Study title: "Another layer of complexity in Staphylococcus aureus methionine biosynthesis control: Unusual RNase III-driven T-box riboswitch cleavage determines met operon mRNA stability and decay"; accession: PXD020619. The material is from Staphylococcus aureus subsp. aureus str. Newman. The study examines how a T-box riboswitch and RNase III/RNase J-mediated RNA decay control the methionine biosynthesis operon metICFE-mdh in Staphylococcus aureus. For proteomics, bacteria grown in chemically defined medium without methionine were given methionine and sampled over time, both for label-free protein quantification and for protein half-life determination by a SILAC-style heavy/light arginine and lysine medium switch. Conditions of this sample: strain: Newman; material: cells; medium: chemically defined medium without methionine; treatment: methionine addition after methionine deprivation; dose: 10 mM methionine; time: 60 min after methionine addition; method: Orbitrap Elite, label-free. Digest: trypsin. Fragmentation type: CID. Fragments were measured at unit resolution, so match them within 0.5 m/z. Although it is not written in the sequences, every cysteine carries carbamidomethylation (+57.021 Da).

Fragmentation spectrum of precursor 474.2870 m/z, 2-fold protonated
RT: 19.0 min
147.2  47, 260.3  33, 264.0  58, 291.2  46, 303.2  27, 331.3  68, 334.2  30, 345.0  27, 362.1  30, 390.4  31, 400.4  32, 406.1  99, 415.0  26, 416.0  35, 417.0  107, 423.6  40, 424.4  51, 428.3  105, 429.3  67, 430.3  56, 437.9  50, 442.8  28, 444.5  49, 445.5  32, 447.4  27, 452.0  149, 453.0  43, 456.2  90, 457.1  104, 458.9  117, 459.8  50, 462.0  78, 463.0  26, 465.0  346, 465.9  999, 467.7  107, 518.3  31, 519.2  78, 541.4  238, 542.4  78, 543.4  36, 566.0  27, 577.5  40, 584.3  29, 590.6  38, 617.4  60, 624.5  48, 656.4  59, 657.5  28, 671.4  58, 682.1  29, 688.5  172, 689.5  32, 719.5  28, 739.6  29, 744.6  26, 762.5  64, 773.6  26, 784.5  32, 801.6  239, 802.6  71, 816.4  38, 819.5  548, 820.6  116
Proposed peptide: KGGQFVALK
Confidence: confident
PTMs: none; Calculated mass: 946.5600 Da; Mass error: -0.6 ppm; From protein: Ribosomal RNA small subunit methyltransferase G (rsmG, A6QKK0); Position in protein: 164-172; Organism: Staphylococcus aureus; Residues whose order the peaks leave open: G3-Q4
Interpreted peaks:
y1	147.2
y2	260.3
y3	331.3
precursor-H2O(2+)	465.0
b5	518.3
y5	577.5
b6	617.4
b7-NH3	671.4
b7	688.5
b7 M+1	689.5
y7	762.5
b8-NH3	784.5
b8	801.6
y8	819.5
y8 M+1	820.6